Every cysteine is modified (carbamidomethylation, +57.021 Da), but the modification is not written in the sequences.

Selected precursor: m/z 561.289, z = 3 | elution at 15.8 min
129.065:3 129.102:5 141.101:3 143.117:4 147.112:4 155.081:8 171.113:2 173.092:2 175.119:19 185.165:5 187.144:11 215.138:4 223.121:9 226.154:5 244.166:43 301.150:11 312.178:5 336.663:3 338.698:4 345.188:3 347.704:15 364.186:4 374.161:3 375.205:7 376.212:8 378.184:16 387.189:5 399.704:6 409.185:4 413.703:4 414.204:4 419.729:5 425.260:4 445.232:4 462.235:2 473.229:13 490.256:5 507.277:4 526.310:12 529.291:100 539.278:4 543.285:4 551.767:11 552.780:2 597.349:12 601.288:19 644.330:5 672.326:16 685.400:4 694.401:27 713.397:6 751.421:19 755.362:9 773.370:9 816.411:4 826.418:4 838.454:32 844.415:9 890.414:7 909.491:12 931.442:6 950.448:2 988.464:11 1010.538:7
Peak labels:
* 838.45 = y8
* 694.40 = y6
* 175.12 = y1
* 751.42 = y7
* 601.29 = b5
* 672.33 = b6
* 378.18 = b7-H2O^2
* 347.70 = y6^2
* 473.23 = b4
* 597.35 = y5
* 526.31 = y4
* 909.49 = y9
* 301.15 = b5^2
* 187.14 = internal TL-CO
* 988.46 = b10
* 773.37 = b7
* 755.36 = b7-H2O
* 844.42 = b8
* 376.21 = y7^2
* 155.08 = internal GP
* 1010.54 = y10
* 931.44 = b9
* 644.33 = a6
* 419.73 = y8^2
* 387.19 = b7^2
* 312.18 = y2
* 425.26 = y3
* 816.41 = a8
* 414.20 = b8-H2O^2+i
* 413.70 = b8-H2O^2
* 338.70 = y6-H2O^2
* 215.14 = internal TL
* 445.23 = a4
* 336.66 = b6^2
* 374.16 = b3
* 173.09 = internal AT
Top hit: RGCVQATASGPATLHR, 99%
Modified residues: only the fixed ones; Chemical formula: C68H116N26O22S; Calculated monoisotopic mass: 1680.8478 Da; Intensity explained: 58%; Bonds covered: 13 of 15; From protein: ROK Kinase (FRAAL0917, Q0RS82); Organism: Frankia alni; Neutral mass: 1680.845 Da; Order not fixed by the main ion series: R1-C3

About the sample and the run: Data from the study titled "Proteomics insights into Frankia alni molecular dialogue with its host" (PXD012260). The analysed material came from Frankia alni ACN14a. The protein sample was treated with trypsin for digestion. Analysis was carried out on Q Exactive.